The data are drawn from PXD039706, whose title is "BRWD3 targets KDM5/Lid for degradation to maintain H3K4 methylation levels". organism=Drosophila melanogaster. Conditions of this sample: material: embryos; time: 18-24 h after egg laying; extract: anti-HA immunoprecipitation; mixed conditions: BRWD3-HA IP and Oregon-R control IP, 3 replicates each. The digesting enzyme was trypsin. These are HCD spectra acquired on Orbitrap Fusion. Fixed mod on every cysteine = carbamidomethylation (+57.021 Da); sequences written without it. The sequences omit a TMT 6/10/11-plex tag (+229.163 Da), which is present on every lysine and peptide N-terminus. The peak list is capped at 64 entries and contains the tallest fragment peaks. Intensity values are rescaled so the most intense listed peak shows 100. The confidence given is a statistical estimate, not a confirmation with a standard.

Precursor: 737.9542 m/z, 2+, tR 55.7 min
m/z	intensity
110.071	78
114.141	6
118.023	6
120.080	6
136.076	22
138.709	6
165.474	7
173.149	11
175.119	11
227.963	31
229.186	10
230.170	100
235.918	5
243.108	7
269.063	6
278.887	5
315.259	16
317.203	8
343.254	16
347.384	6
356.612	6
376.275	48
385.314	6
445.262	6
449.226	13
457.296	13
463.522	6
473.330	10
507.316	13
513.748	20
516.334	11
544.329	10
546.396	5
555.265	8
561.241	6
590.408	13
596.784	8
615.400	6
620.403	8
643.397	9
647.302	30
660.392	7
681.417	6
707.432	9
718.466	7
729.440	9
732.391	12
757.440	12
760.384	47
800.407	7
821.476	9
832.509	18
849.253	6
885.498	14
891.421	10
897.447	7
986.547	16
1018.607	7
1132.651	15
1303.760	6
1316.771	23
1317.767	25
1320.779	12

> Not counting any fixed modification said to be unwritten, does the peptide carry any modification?
No modifications to list.

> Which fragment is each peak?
{"y1 +K": 376.275, "y3 +TL": 590.408, "y4 +Q": 718.466, "y5 +N": 832.509, "y7 +SV": 1018.607, "y8 +N": 1132.651, "b1 +L": 343.254, "b2 +N": 457.296, "b3 +S": 544.329, "b4 +V": 643.397, "b5 +N": 757.440, "b6 +Q": 885.498, "b7 +T": 986.547, "a1": 315.259, "a3": 516.334, "a4": 615.400, "precursor-NH3^2": 729.440, "whole tag": 230.170}

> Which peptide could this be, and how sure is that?
LNSVNQTLK [99%]

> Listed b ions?
b1, b2, b3, b4, b5, b6 and b7.

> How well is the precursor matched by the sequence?
Error +1.2 ppm vs. calculated m/z 737.9533.

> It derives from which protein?
RE33408p (egl, Q7YU43), residues 433 to 441.

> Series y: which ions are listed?
y1, y3, y4, y5, y7 and y8.